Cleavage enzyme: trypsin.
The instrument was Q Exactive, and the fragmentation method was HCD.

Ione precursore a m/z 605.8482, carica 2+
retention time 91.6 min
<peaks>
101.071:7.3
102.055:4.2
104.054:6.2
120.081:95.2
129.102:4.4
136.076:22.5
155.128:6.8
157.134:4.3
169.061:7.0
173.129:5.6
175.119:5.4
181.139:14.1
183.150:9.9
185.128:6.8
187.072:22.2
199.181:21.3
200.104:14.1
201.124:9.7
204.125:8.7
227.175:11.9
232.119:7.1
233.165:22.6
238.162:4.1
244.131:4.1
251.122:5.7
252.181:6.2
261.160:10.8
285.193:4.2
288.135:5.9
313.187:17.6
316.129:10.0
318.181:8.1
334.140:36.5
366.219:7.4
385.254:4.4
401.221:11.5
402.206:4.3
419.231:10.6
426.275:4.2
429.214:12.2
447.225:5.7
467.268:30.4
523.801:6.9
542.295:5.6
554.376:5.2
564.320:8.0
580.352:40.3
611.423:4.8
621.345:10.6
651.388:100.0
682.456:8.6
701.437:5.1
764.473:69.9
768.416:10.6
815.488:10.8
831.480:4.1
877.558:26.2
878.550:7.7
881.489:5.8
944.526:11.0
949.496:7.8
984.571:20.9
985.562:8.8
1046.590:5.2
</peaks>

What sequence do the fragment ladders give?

Precursor at m/z 605.8482 and 2+, hence neutral mass 1209.682 Da.

y ladder, read from the C-terminal end, beginning with water plus a proton (19.018):
y1 181.139: +162.121 = R(+6.02)
y2 238.162: +57.023 = G
y3 366.219: +128.057 = Q
y4 467.268: +101.049 = T
y5 580.352: +113.084 = L/I
y6 651.388: +71.036 = A
y7 764.473: +113.085 = L/I
y8 877.558: +113.085 = L/I
Spacing between the final y ion and MH+: 333.13 = a gap consistent with F + W, or M(+15.99) + W

b series from the N-terminal end, starting value H+ (1.007):
b ion 187.072: +186.065 = a gap consistent with W, or A + D, or E + G
b ion 334.140: +147.068 = F
b ion 447.225: +113.085 = L/I

So far the sequence reads [186.065]FLLALTQGR(+6), with masses in place of the unread parts. Read L as L or I.

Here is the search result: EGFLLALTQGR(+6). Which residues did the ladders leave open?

The gap of 186.065 is EG, calculated 186.064.
Its calculated mass is 1209.681 Da, and the precursor gives 1209.682.

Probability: 99%
Annotated peaks: 181.139 y1 +R(+6), 238.162 y2 +G, 366.219 y3 +Q, 467.268 y4 +T, 580.352 y5 +L, 651.388 y6 +A, 764.473 y7 +L, 877.558 y8 +L, 187.072 b2 +EG, 334.140 b3 +F, 447.225 b4 +L, 169.061 b2-H2O, 316.129 b3-H2O, 429.214 b4-H2O, 542.295 b5-H2O, 102.055 a1, 419.231 a4, 157.134 internal-LA-CO, 185.128 internal-LA, 199.181 internal-LL-CO, 227.175 internal-LL, 233.165 internal-FL-CO, 261.160 internal-FL, 318.181 internal-GFL, 101.071 imm Q, 120.081 imm F